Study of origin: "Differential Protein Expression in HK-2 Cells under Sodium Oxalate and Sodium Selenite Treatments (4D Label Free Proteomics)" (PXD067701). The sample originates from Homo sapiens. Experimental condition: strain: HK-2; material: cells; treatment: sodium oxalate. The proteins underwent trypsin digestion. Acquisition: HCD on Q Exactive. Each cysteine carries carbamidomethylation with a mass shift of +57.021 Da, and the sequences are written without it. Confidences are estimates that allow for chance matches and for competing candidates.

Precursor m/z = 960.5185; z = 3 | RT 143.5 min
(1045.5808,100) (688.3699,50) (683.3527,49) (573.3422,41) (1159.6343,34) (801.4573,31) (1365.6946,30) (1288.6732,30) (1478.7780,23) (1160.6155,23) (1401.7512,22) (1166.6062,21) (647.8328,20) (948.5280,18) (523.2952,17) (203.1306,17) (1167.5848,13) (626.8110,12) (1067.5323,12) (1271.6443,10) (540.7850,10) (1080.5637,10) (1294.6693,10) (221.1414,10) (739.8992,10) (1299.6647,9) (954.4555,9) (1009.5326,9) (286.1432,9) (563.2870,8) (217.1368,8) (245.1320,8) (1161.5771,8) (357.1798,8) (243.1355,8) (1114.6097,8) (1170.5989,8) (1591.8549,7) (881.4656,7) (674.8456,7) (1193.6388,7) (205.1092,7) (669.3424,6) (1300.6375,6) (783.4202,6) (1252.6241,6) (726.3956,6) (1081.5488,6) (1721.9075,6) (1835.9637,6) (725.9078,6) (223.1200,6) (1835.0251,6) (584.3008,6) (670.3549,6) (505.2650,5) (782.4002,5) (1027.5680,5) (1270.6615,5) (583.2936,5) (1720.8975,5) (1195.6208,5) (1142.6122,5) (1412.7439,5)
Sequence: LGDPAEYAHLVQAIIENPFLN(deam)GEVIR 99%
Mods: deamidation on N21
Chemical formula: C131H203N33O40
Backbone bonds with an ion: 14 of 25
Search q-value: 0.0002
Taxon: Homo sapiens
Matched peaks: int PF-28 = 217.1368 | int IE = 243.1355 | int PF = 245.1320 | b3 = 286.1432 | int IEN = 357.1798 | y9^2 = 523.2952 | y5 = 573.3422 | b12^2 = 647.8328 | y6-18 = 670.3549 | b13-17^2 = 674.8456 | b13^2 = 683.3527 | y6 = 688.3699 | b14^2 = 739.8992 | y7 = 801.4573 | y8 = 948.5280 | b9 = 954.4555 | y9-18 = 1027.5680 | y9 = 1045.5808 | b10 = 1067.5323 | y10-17 = 1142.6122 | y10 = 1159.6343 | b11 = 1166.6062 | y11-18 = 1270.6615 | y11-17 = 1271.6443 | y11 = 1288.6732 | b12 = 1294.6693 | b13 = 1365.6946 | y12 = 1401.7512 | b14 = 1478.7780 | b15 = 1591.8549 | b16 = 1720.8975 | b16 iso1 = 1721.9075